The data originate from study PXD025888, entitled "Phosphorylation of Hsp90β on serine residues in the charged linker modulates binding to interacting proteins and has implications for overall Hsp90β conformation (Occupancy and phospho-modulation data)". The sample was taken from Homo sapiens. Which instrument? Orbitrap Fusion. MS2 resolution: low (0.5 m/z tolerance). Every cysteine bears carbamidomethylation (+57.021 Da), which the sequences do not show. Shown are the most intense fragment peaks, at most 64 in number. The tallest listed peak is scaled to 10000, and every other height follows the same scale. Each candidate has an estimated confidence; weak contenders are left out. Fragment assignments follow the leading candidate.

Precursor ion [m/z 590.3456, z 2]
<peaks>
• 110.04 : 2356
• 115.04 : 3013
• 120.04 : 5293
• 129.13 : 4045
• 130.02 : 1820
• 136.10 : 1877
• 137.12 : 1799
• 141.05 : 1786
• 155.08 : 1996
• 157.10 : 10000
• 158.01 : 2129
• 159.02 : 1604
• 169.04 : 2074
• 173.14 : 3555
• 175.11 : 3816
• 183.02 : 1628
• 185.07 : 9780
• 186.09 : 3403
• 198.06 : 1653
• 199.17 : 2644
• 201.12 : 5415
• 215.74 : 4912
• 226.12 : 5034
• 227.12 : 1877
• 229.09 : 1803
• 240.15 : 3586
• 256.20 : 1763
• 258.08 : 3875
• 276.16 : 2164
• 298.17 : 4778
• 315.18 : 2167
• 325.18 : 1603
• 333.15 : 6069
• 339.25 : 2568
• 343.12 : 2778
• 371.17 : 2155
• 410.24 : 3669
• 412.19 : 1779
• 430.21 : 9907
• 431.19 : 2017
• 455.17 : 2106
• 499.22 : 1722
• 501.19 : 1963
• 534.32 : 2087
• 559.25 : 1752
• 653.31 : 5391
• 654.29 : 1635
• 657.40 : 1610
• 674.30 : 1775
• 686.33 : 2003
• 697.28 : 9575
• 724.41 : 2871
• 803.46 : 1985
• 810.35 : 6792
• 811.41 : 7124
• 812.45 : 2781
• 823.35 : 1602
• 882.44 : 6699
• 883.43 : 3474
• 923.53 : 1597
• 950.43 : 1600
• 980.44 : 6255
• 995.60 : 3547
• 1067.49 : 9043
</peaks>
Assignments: 155.08 -> y1, 157.10 -> a2, 185.07 -> b2, 226.12 -> y2, 298.17 -> b3, 339.25 -> y3, 410.24 -> y4, 653.31 -> y7, 654.29 -> y7 isotope, 724.41 -> y8, 811.41 -> y9, 812.45 -> y9 isotope, 823.35 -> b10-H2O, 882.44 -> y10, 883.43 -> y10 isotope, 995.60 -> y11
Best hit: ALIASAGADALAK[Label:13C(6)15N(2)] - secure, 99%
PTMs: a heavy SILAC label on K13 | Formula: C45[13C]6H90N12[15N]2O17 | Calculated mass: 1178.6750 Da | Precursor error: +1.4 ppm | Matched intensity: 33% | From protein: Striatin-4 (STRN4, Q9NRL3) | Taxon: Homo sapiens